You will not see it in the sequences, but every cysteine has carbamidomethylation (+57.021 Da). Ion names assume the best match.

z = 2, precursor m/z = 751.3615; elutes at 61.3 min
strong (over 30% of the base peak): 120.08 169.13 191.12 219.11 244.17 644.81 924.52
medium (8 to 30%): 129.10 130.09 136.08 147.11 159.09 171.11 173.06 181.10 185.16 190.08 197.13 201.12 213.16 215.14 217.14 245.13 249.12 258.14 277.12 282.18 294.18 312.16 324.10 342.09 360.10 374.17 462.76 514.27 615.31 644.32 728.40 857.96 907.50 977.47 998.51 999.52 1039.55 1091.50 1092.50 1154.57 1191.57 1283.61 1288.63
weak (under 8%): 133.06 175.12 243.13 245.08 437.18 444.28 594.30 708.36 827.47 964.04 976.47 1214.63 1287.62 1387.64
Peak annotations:
mz,ion
147.11,y1 +K
294.18,y2 +F
514.27,y4 +GY
615.31,y5 +T
728.40,y6 +L
827.47,y7 +V
924.52,y8 +P
462.76,y8++
1039.55,y9 +D
1154.57,y10 +D
1283.61,y11 +E
219.11,b2 +AF
129.10,y1-H2O
130.09,y1-NH3
907.50,y8-NH3
191.12,a2
169.13,internal PV-CO
185.16,internal VL-CO
197.13,internal PV
213.16,internal VL
215.14,internal LT
245.08,internal ED
249.12,internal FE-CO
277.12,internal FE
312.16,internal DPV
342.09,internal EDD-H2O
360.10,internal EDD
120.08,Imm-F
136.08,Imm-Y
Possible sequences:
1) AFEDDPVLTGYFK 99%
PTMs: none
Chemical formula: C71H100N14O22
Calculated mass: 1500.7137 Da
Precursor mass error: -3.5 ppm
Explained intensity: 62%
Bond coverage: 10 of 12
Source protein: CHK kinase-like domain-containing protein (PSYICH_LOCUS3344, A0A9P0G9L1)
Location: 211-223
Species: Psylliodes chrysocephalus
Neutral mass: 1500.708 Da

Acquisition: Sampled organism(s): Psylliodes chrysocephalus. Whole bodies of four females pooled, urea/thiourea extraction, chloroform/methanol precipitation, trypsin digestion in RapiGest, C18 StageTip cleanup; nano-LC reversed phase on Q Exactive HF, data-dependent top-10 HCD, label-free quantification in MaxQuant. The sample: material: whole body, adult females (pool of 4). For digestion, trypsin was used. For these spectra the fragmentation method was HCD.